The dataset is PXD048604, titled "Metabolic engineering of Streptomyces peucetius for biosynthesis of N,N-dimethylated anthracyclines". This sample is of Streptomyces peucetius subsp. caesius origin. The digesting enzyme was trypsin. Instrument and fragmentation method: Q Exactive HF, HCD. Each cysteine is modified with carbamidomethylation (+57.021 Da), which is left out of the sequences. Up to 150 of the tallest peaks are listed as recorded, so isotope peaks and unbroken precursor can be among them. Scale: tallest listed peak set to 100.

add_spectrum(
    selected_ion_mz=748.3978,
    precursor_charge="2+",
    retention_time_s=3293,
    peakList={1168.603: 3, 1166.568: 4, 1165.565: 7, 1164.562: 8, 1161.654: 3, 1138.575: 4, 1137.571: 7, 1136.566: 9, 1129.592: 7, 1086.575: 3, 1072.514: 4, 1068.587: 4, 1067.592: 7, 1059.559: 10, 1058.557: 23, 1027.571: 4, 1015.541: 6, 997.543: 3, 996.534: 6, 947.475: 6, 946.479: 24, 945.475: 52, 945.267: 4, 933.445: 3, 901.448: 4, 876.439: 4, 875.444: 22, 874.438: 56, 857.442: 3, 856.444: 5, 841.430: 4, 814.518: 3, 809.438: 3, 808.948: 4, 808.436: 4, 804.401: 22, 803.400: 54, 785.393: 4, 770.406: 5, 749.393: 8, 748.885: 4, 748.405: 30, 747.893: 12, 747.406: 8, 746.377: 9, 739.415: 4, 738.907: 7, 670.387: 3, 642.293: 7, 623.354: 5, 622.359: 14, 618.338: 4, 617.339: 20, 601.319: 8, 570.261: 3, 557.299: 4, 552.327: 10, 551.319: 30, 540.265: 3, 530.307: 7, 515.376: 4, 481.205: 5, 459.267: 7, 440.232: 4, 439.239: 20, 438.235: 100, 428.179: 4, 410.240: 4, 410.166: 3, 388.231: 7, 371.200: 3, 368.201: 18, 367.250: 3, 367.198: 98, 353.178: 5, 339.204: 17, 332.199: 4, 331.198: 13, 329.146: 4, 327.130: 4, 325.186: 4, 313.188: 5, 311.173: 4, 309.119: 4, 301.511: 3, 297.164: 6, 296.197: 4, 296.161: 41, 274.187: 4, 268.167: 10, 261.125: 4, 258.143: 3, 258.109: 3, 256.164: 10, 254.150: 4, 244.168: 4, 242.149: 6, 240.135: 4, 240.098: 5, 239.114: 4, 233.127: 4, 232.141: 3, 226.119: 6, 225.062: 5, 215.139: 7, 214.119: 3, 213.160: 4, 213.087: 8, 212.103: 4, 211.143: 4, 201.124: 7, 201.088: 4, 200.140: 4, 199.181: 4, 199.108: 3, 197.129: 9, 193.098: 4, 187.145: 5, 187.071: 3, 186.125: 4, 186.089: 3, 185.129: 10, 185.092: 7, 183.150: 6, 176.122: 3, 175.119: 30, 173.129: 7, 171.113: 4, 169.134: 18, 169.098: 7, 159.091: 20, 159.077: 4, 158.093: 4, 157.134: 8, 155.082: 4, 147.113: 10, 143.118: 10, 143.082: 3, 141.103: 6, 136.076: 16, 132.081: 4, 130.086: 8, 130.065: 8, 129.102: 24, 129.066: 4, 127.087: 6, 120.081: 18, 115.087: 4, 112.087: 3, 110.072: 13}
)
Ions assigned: 175.119 [y1 +R], 274.187 [y2 +V], 388.231 [y3 +N], 459.267 [y4 +A], 530.307 [y5 +A], 617.339 [y6 +S], 746.377 [y7 +E], 803.400 [y8 +G], 874.438 [y9 +A], 945.475 [y10 +A], 1058.557 [y11 +L], 1129.592 [y12 +A], 296.161 [b3 +(pyro)-QAL], 367.198 [b4 +A], 438.235 [b5 +A], 551.319 [b6 +L], 622.359 [b7 +A], 158.093 [y1-NH3], 371.200 [y3-NH3], 785.393 [y8-H2O], 155.082 [a2], 268.167 [a3], 339.204 [a4], 410.240 [a5], 115.087 [AA-CO internal], 129.066 [AG internal], 143.082 [AA internal], 157.134 [AL-CO internal], 159.077 [SA internal], 185.129 [AL internal], 186.089 [AN internal], 186.125 [NV-CO internal], 187.071 [GE internal], 214.119 [NV internal], 240.098 [AGE-H2O internal], 256.164 [ALA internal], 258.109 [AGE internal], 313.188 [LAAG internal], 329.146 [AAGE internal], 112.087 [Imm-R-NH3], 176.122 [y1+i], 297.164 [b3+i], 368.201 [b4+i], 439.239 [b5+i], 552.327 [b6+i], 618.338 [y6+i], 804.401 [y8+i], 875.444 [y9+i], 946.479 [y10+i], 947.475 [y10+2i], 1059.559 [y11+i]
Suggested sequence: (pyro)-QALAALAAGESAANVR - very strong
Mass error: +1.3 ppm
Matched intensity: 58%
Backbone bonds with an ion: 13 of 15
Precursor neutral mass: 1494.781 Da
Stretches of unproven order: Q1-L3